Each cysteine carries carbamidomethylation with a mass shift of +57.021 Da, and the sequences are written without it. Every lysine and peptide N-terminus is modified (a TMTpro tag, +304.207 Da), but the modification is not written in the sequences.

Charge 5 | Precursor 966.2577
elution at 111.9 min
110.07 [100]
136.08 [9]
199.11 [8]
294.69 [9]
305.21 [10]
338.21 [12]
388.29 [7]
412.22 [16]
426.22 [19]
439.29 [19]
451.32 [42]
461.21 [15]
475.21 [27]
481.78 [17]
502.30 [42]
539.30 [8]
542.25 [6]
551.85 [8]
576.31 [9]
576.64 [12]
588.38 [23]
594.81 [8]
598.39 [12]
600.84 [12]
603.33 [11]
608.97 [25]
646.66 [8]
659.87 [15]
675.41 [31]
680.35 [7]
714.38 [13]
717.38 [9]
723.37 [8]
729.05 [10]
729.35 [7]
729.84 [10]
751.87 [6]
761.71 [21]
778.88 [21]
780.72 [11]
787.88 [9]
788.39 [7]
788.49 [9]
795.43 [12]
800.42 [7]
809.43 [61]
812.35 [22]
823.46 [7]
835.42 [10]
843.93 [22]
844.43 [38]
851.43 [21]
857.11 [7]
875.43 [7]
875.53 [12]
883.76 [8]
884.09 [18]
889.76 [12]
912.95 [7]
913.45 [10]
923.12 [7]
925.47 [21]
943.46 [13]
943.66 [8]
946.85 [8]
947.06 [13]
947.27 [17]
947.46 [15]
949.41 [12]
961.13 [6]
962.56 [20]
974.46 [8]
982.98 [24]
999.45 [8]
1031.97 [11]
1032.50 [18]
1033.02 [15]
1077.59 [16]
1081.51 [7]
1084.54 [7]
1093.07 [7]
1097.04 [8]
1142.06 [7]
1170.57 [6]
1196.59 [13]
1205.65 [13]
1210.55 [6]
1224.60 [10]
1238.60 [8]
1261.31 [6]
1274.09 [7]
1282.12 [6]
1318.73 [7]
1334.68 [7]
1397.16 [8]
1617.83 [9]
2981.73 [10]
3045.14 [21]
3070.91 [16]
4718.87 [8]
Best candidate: QS[Phospho]PDHPTLGASVLHITENGPTEVDYS[Phospho]PSDIQDSSLSHK (98%)
Modifications: phosphorylation on S2 and phosphorylation on S26
Precursor mass error: -1.9 ppm
Bond coverage: 22 of 37
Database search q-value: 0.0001
Source protein: Microtubule-associated protein 1B (Map1b, P14873)
Position in protein: 1661-1698
Protein's organism: Mus musculus
Residues the ladder does not order: Q1-D4, P6-V12, N18-E22, Y25-S26, P27-S28
Ions assigned: 110.07 imm(H); 136.08 imm(Y); 199.11 internal-PT; 294.69 y2 2+; 305.21 tag ion; 338.21 y3 2+; 426.22 b5-H3PO4 2+; 451.32 y1; 475.21 b5 2+; 481.78 y6 2+; 502.30 b2-H3PO4; 539.30 y7 2+; 542.25 internal-PTEVD; 588.38 y2; 594.81 y8-NH3 2+; 603.33 y8 2+; 608.97 b14 3+; 646.66 b15 3+; 659.87 y9 2+; 675.41 y3; 680.35 b16 3+; 714.38 b4-H3PO4; 717.38 y10 2+; 723.37 b17 3+; 729.35 b11-H2O 2+; 729.84 b11-H2O 2+ isotope; 778.88 b12-H2O 2+; 787.88 b12 2+; 788.49 y4; 795.43 b13-H3PO4 2+; 800.42 y12-H2O 2+; 809.43 y12 2+; 812.35 b4; 835.42 b13-H2O 2+; 843.93 y13-H3PO4 2+; 844.43 b13 2+; 851.43 b5-H3PO4; 875.53 y5; 912.95 b14 2+; 913.45 b14 2+ isotope; 925.47 y14-H3PO4 2+; 949.41 b5; 962.56 y6; 974.46 y14 2+; 982.98 y15-H3PO4 2+; 1031.97 y15 2+; 1077.59 y7; 1081.51 y16 2+; 1084.54 b17 2+; 1097.04 y17-H3PO4 2+; 1205.65 y8; 1224.60 y20-H3PO4 2+; 1318.73 y9; 1617.83 y12

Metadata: The sample is from Mus musculus. Recorded for this sample: material: whole brain; time: postnatal day 21; extract: phosphopeptide immunoaffinity enrichment. Peptides were produced with trypsin as the protease. The instrument was Orbitrap Fusion, and the fragmentation method was HCD.